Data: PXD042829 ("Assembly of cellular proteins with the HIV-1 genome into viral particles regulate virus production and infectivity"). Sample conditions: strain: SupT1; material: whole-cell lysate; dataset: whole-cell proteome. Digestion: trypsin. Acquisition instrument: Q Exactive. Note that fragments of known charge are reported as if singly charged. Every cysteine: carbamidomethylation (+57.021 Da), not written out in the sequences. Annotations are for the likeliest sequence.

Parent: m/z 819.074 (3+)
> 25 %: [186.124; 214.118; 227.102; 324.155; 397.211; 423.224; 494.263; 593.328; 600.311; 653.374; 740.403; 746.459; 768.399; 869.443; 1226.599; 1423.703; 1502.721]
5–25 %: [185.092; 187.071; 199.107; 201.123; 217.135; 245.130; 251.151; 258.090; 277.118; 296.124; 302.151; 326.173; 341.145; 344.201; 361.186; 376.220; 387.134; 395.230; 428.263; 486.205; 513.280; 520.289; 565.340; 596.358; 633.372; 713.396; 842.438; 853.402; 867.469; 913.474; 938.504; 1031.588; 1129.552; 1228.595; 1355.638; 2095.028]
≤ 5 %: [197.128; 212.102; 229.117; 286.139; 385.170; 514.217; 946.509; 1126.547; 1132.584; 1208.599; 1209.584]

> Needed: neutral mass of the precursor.
Mass (neutral) 2454.200 Da, computed as (m/z − 1.00728) × 3.

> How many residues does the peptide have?
Residue count: 22.

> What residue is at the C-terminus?
K, that is, lysine.

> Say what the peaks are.
376.220: y3, 513.280: y4, 600.311: y5, 713.396: y6, 842.438: y7, 913.474: y8, 1129.552: y10, 1226.599: y11, 1355.638: y12, 1502.721: y13, 2095.028: y19, 214.118: b2, 361.186: b3, 1208.599: y11-H2O, 1209.584: y11-NH3, 186.124: a2, 324.155: internal PPE, 326.173: internal PEV, 385.170: internal PSEA, 397.211: internal PEVA, 423.224: internal PPEV, 494.263: internal PPEVA, 514.217: internal PSEAE, 593.328: internal PPEVAV

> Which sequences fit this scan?
NVFPPEVAVFEPSEAEISHTQK
Confidence in the match: confident, 99%
Not ruled out: nothing close

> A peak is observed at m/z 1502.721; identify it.
The signal at m/z 1502.721 is annotated y13: the last 13 residues (FEPSEAEISHTQK), charge 1+.

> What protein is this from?
T cell receptor beta chain MC.7.G5 (TRB, P0DTU4), residues 141 to 162.

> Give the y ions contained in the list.
y3, y4, y5, y6, y7, y8, y10, y11, y12, y13 and y19.